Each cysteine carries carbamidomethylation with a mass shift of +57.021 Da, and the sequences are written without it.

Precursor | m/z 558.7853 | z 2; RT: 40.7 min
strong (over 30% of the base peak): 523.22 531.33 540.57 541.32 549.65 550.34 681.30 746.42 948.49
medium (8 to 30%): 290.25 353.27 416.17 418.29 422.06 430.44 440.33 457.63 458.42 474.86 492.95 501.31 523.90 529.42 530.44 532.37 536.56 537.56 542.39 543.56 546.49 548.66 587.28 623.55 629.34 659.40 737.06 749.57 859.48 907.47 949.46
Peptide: EQLSQLQDR [99%]
Formula: C45H77N15O18 | Calculated mass: 1115.5571 Da | Precursor mass error: -0.9 ppm | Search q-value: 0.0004 | Order not shown by the fragments: E1-Q2, D8-R9
Fragment assignments: 290.25 [y2]; 353.27 [b3-H2O]; 418.29 [y3]; 430.44 [y7++]; 440.33 [b4-H2O]; 531.33 [y4]; 532.37 [y4 isotope]; 549.65 [p-H2O++]; 659.40 [y5]; 681.30 [b6-H2O]; 746.42 [y6]; 859.48 [y7]

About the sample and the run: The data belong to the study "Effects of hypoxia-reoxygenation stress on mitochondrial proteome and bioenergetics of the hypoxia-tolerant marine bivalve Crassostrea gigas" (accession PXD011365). The sample derives from Magallana gigas. Sample conditions: material: gill mitochondria; extract: phosphoprotein-enriched mitochondrial proteins. Proteins were subjected to digestion with trypsin. The technique used to fragment the peptides was CID. Fragment m/z values are accurate only to about 0.5.